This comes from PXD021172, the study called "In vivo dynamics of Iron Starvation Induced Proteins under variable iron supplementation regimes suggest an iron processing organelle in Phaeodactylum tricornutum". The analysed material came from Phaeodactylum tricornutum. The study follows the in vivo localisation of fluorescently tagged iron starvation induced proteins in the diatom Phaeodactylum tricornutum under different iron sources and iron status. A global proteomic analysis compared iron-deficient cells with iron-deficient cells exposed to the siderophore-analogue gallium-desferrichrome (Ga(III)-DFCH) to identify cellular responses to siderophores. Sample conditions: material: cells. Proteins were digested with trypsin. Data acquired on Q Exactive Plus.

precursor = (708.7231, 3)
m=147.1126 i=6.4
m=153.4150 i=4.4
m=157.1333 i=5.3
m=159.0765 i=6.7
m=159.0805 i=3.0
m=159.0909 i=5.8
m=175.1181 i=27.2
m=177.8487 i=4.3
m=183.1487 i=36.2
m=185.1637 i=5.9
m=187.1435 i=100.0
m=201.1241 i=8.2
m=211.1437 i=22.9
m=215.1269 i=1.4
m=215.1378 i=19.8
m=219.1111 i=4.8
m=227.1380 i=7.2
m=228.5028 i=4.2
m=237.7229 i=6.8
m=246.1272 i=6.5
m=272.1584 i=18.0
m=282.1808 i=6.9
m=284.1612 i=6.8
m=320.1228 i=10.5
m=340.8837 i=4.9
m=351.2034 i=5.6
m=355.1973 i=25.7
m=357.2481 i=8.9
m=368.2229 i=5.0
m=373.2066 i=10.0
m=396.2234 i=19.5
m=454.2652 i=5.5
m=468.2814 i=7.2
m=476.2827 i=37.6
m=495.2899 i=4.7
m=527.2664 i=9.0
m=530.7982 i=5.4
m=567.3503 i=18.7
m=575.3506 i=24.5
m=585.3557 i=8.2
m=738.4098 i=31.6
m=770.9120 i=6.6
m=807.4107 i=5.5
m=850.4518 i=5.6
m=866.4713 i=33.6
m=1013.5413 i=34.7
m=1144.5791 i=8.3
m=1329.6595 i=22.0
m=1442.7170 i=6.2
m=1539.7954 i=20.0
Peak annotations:
y1 +R 175.1181
y4 +STL 476.2827
y5 +V 575.3506
y6 +Y 738.4098
y7 +Q 866.4713
y8 +F 1013.5413
y9 +M 1144.5791
y11 +AN 1329.6595
y13 +PL 1539.7954
b2 +TI 215.1378
b4 +SA 373.2066
b6 +LV 585.3557
b3-H2O 284.1612
b4-H2O 355.1973
b5-H2O 468.2814
b6-H2O 567.3503
a2 187.1435
internal SA 159.0765
internal PL-CO 183.1487
internal IS 201.1241
internal PL 211.1437
internal ISA 272.1584
internal PLA 282.1808
internal PLAN 396.2234
internal PLANM 527.2664
Sequences that fit:
#1 TISALVPLANMFQYVSTLR 0.99
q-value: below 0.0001
Protein: Elongation factor G, mitochondrial (PHATRDRAFT_11189, B7FVU7)
Position in protein: 674-692
Taxon: Phaeodactylum tricornutum
Order not shown by the fragments: T1-I2, S3-A4, L5-V6, P7-L8, A9-N10, S16-L18